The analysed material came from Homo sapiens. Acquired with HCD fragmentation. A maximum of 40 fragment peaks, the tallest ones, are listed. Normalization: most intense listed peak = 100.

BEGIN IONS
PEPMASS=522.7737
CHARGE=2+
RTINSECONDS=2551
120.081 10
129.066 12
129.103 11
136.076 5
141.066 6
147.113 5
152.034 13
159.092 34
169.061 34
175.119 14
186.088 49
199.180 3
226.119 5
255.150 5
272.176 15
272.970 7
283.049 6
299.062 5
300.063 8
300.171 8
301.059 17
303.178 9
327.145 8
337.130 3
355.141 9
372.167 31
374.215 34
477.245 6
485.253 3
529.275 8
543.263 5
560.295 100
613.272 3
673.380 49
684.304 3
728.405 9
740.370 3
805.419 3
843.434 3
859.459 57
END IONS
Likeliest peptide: GQWLWAQR
Probability correct: 99%
Not ruled out: n/a
Modifications: none; Chemical formula: C49H69N15O11; Calculated monoisotopic mass: 1043.5301 Da; Error: +2.6 ppm; Measured neutral mass: 1043.533 Da
Explained peaks: y1 = 175.119 | y2 = 303.178 | y3 = 374.215 | y4 = 560.295 | y5 = 673.380 | y6 = 859.459 | b2 = 186.088 | b3 = 372.167 | b4 = 485.253 | y4-NH3 = 543.263 | b2-NH3 = 169.061 | b3-NH3 = 355.141 | internal-WL-CO = 272.176 | internal-WL = 300.171 | W immonium = 159.092